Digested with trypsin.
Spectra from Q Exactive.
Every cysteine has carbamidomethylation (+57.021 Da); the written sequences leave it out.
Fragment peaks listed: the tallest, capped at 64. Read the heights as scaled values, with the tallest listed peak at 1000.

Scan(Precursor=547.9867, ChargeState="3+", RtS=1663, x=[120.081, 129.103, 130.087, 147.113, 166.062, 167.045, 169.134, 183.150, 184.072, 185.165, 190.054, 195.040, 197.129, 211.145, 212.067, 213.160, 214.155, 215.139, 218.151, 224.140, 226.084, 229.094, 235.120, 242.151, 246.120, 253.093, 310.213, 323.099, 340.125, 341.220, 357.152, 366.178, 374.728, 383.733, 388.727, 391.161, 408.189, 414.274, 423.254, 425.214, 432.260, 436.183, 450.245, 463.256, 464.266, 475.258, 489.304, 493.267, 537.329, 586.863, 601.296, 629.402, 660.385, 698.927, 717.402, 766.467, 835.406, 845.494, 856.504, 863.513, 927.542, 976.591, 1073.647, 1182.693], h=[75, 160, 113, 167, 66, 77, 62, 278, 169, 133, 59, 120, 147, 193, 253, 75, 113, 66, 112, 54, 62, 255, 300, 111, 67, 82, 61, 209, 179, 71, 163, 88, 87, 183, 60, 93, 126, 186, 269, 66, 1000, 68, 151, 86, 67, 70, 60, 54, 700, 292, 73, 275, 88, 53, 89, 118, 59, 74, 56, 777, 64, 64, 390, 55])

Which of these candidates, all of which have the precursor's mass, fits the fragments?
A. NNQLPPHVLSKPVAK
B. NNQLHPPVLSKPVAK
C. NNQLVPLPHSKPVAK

Option C, NNQLVPLPHSKPVAK.

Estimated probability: 99%
Fragment assignments: 129.103 [y1-H2O], 130.087 [y1-NH3], 147.113 [y1], 169.134 [int VP-CO], 183.150 [int PL-CO], 185.165 [int LV-CO], 197.129 [int VP], 211.145 [int PL], 212.067 [b2-NH3], 213.160 [int LV], 214.155 [int QL-CO], 218.151 [y2], 229.094 [b2], 235.120 [int PH], 242.151 [int QL], 310.213 [int LVP], 340.125 [b3-NH3], 341.220 [int QLV], 357.152 [b3], 374.728 [y7-H2O²⁺], 383.733 [y7²⁺], 414.274 [y4], 423.254 [y8-H2O²⁺], 432.260 [y8²⁺], 450.245 [int PHSK], 537.329 [y10²⁺], 586.863 [y11²⁺], 629.402 [y6], 660.385 [int PLPHSK], 698.927 [y13-NH3²⁺], 845.494 [y8-H2O], 863.513 [y8], 976.591 [y9], 1073.647 [y10]